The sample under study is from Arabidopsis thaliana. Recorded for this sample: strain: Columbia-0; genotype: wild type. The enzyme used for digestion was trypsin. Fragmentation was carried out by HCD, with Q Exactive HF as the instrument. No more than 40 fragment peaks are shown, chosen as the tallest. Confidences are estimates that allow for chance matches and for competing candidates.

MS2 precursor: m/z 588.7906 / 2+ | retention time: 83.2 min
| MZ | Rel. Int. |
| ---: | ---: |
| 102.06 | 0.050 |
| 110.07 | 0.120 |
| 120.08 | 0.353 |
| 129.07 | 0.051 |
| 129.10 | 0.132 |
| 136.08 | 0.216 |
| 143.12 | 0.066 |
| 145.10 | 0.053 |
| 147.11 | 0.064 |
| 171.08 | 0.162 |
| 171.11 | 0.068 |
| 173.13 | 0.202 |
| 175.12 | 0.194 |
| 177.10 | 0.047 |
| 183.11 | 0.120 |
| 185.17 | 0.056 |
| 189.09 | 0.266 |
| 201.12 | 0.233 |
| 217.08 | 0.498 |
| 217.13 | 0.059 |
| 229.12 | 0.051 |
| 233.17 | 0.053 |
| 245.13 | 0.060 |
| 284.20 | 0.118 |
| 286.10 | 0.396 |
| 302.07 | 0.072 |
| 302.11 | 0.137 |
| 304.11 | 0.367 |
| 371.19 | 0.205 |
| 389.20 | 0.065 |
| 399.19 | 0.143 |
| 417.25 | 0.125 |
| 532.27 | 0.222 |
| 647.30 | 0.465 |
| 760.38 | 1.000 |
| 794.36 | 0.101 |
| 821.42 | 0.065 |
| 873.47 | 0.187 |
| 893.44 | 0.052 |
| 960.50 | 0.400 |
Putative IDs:
- TDSILDDLER: 0.99
Precursor mass error: -0.3 ppm; Bonds covered: 7 of 9; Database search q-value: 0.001; Protein's organism: Arabidopsis thaliana; Cleavage: one end was not made by the enzyme; Residues the ladder does not order: T1-D2, L8-E9
Fragment ions: 102.06 immonium E | 173.13 int(SI-CO) | 175.12 y1 | 183.11 int(SI-H2O) | 189.09 a2 | 201.12 int(SI) | 217.08 b2 | 229.12 int(LD) | 286.10 b3-H2O | 304.11 b3 | 399.19 b4-H2O | 417.25 y3 | 532.27 y4 | 647.30 y5 | 760.38 y6 | 873.47 y7 | 960.50 y8